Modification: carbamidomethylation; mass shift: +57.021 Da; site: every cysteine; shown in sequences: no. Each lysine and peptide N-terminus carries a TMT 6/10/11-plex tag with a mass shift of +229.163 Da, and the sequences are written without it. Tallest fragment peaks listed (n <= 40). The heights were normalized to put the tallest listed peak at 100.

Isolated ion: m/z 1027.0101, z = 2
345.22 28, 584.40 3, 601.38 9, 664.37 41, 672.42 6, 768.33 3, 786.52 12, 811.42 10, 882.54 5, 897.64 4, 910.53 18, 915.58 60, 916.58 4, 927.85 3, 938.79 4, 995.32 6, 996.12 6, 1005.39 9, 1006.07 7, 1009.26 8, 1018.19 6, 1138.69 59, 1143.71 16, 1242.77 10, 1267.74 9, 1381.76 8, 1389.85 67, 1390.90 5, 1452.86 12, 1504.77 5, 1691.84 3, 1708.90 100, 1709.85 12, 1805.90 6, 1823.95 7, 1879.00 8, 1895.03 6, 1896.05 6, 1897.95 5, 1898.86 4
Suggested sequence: N(deam)GFDFVIDENAPVTER - 99%
Mods: deamidation on N1; Formula: C88[13C]4H138N21[15N]O31; Theoretical neutral mass: 2052.0003 Da; Matched intensity: 87%; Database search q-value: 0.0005; Taxon: Homo sapiens; Observed mass: 2052.006 Da
Interpreted peaks: {"345.22": "b1", "584.40": "y5-NH3", "601.38": "y5", "664.37": "b4", "672.42": "y6", "786.52": "y7", "811.42": "b5", "882.54": "a6", "897.64": "y8-H2O", "910.53": "b6", "915.58": "y8", "916.58": "y8 isotope", "1018.19": "p-H2O++", "1138.69": "b8", "1143.71": "y10", "1242.77": "y11", "1267.74": "b9", "1381.76": "b10", "1389.85": "y12", "1390.90": "y12 isotope", "1452.86": "b11", "1504.77": "y13", "1691.84": "y15-NH3", "1708.90": "y15", "1709.85": "y15 isotope", "1879.00": "b15"}

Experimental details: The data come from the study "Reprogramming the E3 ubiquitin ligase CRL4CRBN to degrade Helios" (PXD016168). The sample under study is from Homo sapiens. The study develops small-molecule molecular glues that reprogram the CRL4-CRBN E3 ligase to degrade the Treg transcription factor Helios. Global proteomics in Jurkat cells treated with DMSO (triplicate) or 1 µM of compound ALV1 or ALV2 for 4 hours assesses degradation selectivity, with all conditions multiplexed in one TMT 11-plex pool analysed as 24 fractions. Proteins were subjected to digestion with trypsin. Recorded with CID fragmentation (instrument: Orbitrap Fusion Lumos). Fragment masses are of low resolution, good to about 0.5 m/z.